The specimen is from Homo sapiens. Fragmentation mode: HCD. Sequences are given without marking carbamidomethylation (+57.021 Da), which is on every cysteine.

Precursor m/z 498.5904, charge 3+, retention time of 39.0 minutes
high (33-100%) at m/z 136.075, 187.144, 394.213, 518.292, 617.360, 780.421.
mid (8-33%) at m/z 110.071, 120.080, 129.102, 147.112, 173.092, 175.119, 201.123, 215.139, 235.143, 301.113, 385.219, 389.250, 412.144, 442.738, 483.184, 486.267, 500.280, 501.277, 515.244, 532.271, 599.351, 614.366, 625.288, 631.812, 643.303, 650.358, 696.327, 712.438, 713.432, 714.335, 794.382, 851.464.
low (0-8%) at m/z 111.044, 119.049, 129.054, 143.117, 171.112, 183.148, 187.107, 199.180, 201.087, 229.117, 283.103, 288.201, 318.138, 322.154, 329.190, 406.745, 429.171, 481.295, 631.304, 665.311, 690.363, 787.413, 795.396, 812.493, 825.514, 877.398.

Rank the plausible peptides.
TLQGDQAYVETIR, probability 99%

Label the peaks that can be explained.
y4 518.292
imm Y 136.075
y5 617.360
y6 780.421
a2 187.144
y3 389.250
y1 175.119
b2 215.139
b7 714.335
b7-H2O 696.327
int QGD 301.113
y7 851.464
y4-H2O 500.280
b6 643.303
y5-H2O 599.351
int VE-CO 201.123
b5 515.244
b6-H2O 625.288
int VE 229.117
y2 288.201
int QGDQ 429.171
b8 877.398

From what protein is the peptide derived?
Protein sel-1 homolog 3 (SEL1L3, Q68CR1), residues 647 to 659.

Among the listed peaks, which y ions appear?
y1, y2, y3, y4, y5, y6 and y7.

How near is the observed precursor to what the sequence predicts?
The error is -1.9 ppm relative to the theoretical m/z of 498.5913.